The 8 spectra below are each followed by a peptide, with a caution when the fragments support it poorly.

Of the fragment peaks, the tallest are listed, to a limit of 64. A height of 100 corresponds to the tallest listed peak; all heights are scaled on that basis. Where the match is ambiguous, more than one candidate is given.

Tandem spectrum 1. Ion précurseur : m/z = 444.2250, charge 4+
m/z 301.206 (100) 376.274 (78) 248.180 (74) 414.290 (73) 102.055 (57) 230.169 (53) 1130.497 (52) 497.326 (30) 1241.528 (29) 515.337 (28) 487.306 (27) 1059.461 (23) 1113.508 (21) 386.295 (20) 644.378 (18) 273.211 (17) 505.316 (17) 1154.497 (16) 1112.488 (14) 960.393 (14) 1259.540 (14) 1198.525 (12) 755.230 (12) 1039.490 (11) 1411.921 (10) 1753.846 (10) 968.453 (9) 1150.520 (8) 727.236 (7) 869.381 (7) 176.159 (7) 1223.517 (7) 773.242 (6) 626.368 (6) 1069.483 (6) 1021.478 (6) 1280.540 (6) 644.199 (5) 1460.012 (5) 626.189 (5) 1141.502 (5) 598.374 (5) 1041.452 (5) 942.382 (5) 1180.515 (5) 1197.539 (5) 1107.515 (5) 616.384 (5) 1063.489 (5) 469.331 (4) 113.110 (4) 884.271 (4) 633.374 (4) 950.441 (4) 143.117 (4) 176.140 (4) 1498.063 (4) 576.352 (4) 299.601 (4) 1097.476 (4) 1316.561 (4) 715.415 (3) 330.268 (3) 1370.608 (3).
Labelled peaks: 102.055 (E immonium) | 230.169 (whole tag) | 273.211 (a1) | 301.206 (b1) | 376.274 (y1) | 386.295 (a2) | 414.290 (b2) | 487.306 (y2-H2O) | 497.326 (b3-H2O) | 505.316 (y2) | 515.337 (b3) | 576.352 (y3) | 616.384 (a4) | 626.368 (b4-H2O) | 633.374 (y4) | 644.378 (b4) | 715.415 (b5) | 942.382 (y6-H2O) | 960.393 (y6) | 1041.452 (y7-H2O) | 1059.461 (y7) | 1112.488 (y8-H2O) | 1113.508 (a8) | 1130.497 (y8) | 1141.502 (b8) | 1180.515 (b9-H2O) | 1198.525 (b9) | 1241.528 (y9-H2O) | 1259.540 (y9)
First choice: [TMT6plex]-ALTEAVC[Carbamidomethyl]EGAEK[TMT6plex] + a calcium ion in place of two protons (+37.947 Da) (site open) [90%]
Protein: Uncharacterized protein (NEMVEDRAFT_v1g207976, A7S7G8)
Protein positions: 549-560

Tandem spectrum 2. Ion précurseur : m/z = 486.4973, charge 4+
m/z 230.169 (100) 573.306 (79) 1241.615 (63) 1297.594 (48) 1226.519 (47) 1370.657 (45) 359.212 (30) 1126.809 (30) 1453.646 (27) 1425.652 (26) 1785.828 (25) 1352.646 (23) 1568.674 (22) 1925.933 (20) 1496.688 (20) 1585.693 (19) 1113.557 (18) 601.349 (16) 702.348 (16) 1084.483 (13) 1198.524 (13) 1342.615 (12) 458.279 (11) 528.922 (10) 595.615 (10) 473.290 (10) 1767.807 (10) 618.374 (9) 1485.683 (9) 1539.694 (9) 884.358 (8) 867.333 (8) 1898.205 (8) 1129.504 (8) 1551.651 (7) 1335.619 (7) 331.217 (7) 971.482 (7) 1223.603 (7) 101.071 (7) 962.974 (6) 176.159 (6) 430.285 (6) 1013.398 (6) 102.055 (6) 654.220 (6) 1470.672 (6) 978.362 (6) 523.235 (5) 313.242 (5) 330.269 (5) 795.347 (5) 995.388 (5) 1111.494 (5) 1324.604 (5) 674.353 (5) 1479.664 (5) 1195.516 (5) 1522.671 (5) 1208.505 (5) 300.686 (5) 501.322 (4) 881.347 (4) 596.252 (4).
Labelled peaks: no assignments
First choice: not identified

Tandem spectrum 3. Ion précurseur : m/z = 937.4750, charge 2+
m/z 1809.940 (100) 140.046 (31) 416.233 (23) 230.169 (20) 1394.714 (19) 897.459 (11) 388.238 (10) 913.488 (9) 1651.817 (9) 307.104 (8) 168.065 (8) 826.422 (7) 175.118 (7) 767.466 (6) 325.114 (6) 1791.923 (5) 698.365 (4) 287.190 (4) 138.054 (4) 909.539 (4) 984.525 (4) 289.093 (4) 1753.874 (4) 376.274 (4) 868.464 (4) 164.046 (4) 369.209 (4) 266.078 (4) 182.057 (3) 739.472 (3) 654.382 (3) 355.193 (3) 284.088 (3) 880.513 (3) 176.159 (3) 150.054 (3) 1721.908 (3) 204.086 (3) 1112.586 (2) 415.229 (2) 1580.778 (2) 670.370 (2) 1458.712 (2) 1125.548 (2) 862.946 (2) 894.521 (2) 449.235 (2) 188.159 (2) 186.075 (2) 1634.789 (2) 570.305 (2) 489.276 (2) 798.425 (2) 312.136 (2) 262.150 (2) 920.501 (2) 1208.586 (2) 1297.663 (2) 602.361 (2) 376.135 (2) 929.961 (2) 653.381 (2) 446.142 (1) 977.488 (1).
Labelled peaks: 175.118 (y1) | 230.169 (whole tag) | 262.150 (y2) | 287.190 (b1) | 388.238 (a2) | 416.233 (b2) | 489.276 (y4) | 570.305 (b4) | 602.361 (y5) | 670.370 (a5) | 698.365 (b5) | 798.425 (a6) | 826.422 (b6) | 897.459 (b7) | 913.488 (y8-CH4SO) | 977.488 (y8) | 984.525 (y9-CH4SO) | 1112.586 (y10-CH4SO) | 1125.548 (b9) | 1208.586 (b10-CH4SO) | 1297.663 (y12-CH4SO) | 1394.714 (y13-CH4SO) | 1458.712 (y13)
First choice: [TMT6plex]-GEPGQQAPMM[Oxidation]IQVSR [90%]; alternatively [TMT6plex]-GEPGQQAPM[Oxidation]MIQVSR [5%]
Monoisotopic mass: 1872.9389 Da
Cleavages seen: 11 of 14
Protein: Fibrillar collagen NC1 domain-containing protein (NEMVEDRAFT_v1g205652, A7S288)
Protein positions: 1084-1098
Residues whose order the peaks leave open: P3-G4, P8-M9, Q12-V13

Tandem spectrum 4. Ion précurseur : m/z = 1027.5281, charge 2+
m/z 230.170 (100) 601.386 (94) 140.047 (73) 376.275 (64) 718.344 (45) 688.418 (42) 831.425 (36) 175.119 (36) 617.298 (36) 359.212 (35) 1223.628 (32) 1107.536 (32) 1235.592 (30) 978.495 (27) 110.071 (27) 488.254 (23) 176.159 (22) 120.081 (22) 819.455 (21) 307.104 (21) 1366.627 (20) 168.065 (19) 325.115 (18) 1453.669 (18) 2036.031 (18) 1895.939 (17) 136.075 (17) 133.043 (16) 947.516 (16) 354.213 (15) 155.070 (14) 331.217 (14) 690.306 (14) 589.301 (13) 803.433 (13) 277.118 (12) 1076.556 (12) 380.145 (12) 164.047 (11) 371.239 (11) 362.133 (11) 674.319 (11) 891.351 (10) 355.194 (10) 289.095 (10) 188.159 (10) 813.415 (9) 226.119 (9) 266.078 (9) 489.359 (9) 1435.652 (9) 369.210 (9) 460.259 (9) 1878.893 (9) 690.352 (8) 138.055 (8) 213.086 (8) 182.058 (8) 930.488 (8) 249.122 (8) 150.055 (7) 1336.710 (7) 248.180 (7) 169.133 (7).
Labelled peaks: 120.081 (F immonium) | 226.119 (internal PQ) | 230.170 (whole tag) | 249.122 (internal FE-CO) | 277.118 (internal FE) | 331.217 (a1) | 359.212 (b1) | 376.275 (y1) | 460.259 (a2) | 488.254 (b2) | 589.301 (a3) | 601.386 (y3) | 617.298 (b3) | 688.418 (y4) | 690.352 (a4) | 718.344 (b4) | 803.433 (a5) | 813.415 (b5-H2O) | 819.455 (y5) | 831.425 (b5) | 930.488 (y6-NH3) | 947.516 (y6) | 978.495 (b6) | 1076.556 (y7) | 1107.536 (b7) | 1223.628 (y8) | 1235.592 (b8) | 1336.710 (y9) | 1366.627 (b9) | 1435.652 (b10-H2O) | 1453.669 (b10)
First choice: [TMT6plex]-EEETIFEQMSPQK[TMT6plex] [99%]
Monoisotopic mass: 2053.0444 Da
Cleavages seen: 11 of 12
Protein: Uncharacterized protein (NEMVEDRAFT_v1g233305, A7SK16)
Protein positions: 195-207
Cleavage: one end was not made by the enzyme
Residues whose order the peaks leave open: P11-Q12

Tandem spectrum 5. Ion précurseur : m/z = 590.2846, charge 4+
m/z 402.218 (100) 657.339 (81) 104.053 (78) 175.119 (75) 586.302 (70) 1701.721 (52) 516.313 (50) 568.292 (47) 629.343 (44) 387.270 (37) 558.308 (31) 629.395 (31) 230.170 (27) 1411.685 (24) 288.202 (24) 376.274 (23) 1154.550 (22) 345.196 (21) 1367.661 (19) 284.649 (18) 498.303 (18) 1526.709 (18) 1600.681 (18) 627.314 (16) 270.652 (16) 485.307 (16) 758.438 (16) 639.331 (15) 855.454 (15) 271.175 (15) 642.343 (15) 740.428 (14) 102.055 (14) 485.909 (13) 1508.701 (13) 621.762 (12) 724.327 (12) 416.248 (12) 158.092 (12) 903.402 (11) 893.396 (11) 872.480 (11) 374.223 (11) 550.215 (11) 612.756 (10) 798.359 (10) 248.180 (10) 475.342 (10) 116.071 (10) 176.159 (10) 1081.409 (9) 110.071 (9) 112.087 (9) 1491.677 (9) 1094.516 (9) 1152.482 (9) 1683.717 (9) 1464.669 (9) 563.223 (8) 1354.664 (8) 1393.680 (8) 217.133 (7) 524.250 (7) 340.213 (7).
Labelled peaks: no assignments
First choice: no peptide assigned

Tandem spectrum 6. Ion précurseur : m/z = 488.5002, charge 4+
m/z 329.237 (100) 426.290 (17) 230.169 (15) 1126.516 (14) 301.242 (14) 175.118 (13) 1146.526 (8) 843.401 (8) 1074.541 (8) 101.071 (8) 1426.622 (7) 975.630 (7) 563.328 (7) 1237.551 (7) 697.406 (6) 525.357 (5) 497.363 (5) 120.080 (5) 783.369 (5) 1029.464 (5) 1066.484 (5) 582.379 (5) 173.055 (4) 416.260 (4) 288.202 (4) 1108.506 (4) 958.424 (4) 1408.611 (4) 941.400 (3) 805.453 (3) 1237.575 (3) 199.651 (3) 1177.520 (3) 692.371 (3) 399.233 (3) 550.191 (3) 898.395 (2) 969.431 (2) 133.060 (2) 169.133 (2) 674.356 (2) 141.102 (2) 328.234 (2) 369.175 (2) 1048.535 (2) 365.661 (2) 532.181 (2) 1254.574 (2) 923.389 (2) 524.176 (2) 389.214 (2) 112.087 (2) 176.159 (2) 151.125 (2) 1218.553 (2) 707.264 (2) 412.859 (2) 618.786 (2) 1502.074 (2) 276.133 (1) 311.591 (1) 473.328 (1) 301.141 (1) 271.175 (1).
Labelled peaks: 101.071 (Q immonium) | 112.087 (R-NH3 immonium) | 120.080 (F immonium) | 173.055 (internal GD) | 175.118 (y1) | 230.169 (whole tag) | 271.175 (y2-NH3) | 276.133 (internal FQ) | 288.202 (y2) | 301.242 (a1) | 329.237 (b1) | 369.175 (internal PVGD) | 389.214 (internal FQI) | 399.233 (y3-NH3) | 416.260 (y3) | 426.290 (b2) | 497.363 (a3) | 525.357 (b3) | 563.328 (y4) | 582.379 (b4) | 618.786 (y10-H2O 2+) | 674.356 (y5-H2O) | 692.371 (y5) | 697.406 (b5) | 805.453 (y6) | 941.400 (y7-NH3) | 958.424 (y7) | 1029.464 (y8) | 1108.506 (y9-H2O) | 1126.516 (y9) | 1146.526 (b9) | 1237.551 (y10-NH3) | 1254.574 (y10) | 1408.611 (y12-H2O) | 1426.622 (y12)
First choice: [TMT6plex]-VPVGDQPADIEFQIR and a calcium ion in place of two protons (+37.947 Da), position not fixed by the fragments [90%]
Protein: dynamin GTPase (NEMVEDRAFT_v1g174867, A7SVT4)
Protein positions: 143-157

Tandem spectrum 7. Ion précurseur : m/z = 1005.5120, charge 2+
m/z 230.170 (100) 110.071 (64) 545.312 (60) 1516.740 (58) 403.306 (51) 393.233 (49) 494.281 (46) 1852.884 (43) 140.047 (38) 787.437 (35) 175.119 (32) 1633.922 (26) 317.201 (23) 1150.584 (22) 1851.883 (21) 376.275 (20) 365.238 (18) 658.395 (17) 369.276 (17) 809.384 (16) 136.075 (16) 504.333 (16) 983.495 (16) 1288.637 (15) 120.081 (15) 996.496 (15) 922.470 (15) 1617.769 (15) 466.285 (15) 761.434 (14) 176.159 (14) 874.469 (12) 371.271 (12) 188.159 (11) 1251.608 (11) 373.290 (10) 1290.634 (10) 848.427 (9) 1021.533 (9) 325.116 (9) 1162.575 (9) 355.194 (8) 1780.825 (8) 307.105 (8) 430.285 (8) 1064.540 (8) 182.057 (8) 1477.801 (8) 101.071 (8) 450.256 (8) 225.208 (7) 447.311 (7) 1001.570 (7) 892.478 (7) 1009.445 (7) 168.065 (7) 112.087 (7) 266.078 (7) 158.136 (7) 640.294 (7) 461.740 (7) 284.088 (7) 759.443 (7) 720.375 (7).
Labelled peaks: 101.071 (Q immonium) | 112.087 (R-NH3 immonium) | 136.075 (Y immonium) | 175.119 (y1) | 230.170 (whole tag) | 365.238 (a1) | 393.233 (b1) | 466.285 (a2) | 494.281 (b2) | 720.375 (b4) | 996.496 (precursor-H2O 2+) | 1001.570 (y10) | 1009.445 (b6) | 1290.634 (y12) | 1516.740 (y14) | 1617.769 (y15)
First choice: [TMT6plex]-YTPEQ[Deamidated]C[Carbamidomethyl]AQATVTALAR [55%]; alternatively [TMT6plex]-YTPEQC[Carbamidomethyl]AQ[Deamidated]ATVTALAR [20%]

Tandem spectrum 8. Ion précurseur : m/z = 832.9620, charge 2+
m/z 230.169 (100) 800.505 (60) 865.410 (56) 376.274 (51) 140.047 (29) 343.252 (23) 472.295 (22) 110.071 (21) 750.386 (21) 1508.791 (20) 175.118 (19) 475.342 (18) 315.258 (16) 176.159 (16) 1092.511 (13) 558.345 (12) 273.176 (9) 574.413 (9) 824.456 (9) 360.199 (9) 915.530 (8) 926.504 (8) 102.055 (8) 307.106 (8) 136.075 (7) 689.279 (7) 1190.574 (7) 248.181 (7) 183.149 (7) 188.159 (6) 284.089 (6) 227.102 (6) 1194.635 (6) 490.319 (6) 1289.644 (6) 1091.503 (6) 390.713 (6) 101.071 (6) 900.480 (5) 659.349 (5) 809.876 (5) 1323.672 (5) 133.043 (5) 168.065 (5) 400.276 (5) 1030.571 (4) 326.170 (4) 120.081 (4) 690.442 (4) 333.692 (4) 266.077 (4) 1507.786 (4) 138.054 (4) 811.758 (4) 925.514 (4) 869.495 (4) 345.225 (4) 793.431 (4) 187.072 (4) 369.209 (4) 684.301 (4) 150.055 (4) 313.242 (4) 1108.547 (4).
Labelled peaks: 102.055 (E immonium) | 136.075 (Y immonium) | 227.102 (internal PE) | 230.169 (whole tag) | 315.258 (a1) | 326.170 (internal PEV) | 343.252 (b1) | 376.274 (y1) | 472.295 (b2) | 475.342 (y2) | 574.413 (y3) | 750.386 (b4) | 800.505 (y5) | 865.410 (b5) | 915.530 (y6) | 1091.503 (b7) | 1190.574 (b8) | 1289.644 (b9)
First choice: [TMT6plex]-LEYDDPEVVK[TMT6plex] [99%]
Monoisotopic mass: 1663.9074 Da
Cleavages seen: 7 of 9
Protein: Calx-beta domain-containing protein (NEMVEDRAFT_v1g239709, A7RP49)
Protein positions: 396-405
Cleavage: one end was not made by the enzyme
Residues whose order the peaks leave open: Y3-D4, P6-E7

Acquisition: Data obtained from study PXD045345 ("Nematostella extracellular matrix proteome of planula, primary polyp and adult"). Sample organism: Nematostella vectensis. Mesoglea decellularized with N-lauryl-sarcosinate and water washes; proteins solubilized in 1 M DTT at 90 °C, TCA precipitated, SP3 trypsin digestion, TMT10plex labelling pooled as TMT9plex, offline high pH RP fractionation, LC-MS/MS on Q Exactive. Proteolytic enzyme: trypsin. Instrument for these spectra: Q Exactive.